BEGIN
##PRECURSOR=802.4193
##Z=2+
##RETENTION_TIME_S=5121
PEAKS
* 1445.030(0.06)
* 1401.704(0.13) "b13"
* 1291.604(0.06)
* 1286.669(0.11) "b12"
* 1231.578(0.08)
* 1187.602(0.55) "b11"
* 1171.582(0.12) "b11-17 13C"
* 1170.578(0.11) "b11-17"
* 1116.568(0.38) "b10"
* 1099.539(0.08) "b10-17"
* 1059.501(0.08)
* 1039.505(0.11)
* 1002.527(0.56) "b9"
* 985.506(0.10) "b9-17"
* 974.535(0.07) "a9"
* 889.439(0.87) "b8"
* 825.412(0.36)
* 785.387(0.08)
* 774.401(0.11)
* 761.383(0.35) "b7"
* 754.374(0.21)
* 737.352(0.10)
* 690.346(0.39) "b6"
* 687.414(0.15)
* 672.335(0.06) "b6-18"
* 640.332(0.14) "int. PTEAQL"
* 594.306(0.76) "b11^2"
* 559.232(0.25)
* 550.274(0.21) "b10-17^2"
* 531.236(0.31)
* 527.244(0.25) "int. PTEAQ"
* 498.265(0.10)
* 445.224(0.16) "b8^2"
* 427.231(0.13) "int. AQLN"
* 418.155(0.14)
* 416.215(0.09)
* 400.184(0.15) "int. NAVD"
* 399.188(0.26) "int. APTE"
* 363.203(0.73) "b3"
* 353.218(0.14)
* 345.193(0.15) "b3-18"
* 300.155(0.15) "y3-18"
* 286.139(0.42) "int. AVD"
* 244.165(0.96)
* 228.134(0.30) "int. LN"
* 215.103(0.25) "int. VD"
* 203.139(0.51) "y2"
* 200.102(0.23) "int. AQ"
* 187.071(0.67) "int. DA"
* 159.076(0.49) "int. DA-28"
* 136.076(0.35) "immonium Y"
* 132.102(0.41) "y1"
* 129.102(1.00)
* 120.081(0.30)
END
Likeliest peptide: KYAPTEAQLNAVDAL
Match confidence: near certain, 99%
Chemical formula: C71H114N18O24 | Monoisotopic mass: 1602.8253 Da | Precursor mass error: -0.8 ppm | Intensity explained: 69% | Bond coverage: 10 of 14 | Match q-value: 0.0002 | Protein: X-ray repair cross-complementing protein 5 (XRCC5, P13010) | Protein positions: 443-457 | Organism: Homo sapiens | Residues whose order the peaks leave open: K1-A3, P4-E6

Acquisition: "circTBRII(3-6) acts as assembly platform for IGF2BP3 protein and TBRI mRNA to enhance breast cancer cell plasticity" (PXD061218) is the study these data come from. Taxon: Homo sapiens. Conditions of this sample: strain: MDA-MB-231; material: cell lysate; extract: RNA pull-down with biotinylated antisense probe, on-bead tryptic digest. Peptides were produced with trypsin as the protease. Acquisition details: instrument Orbitrap Exploris 480, fragmentation HCD.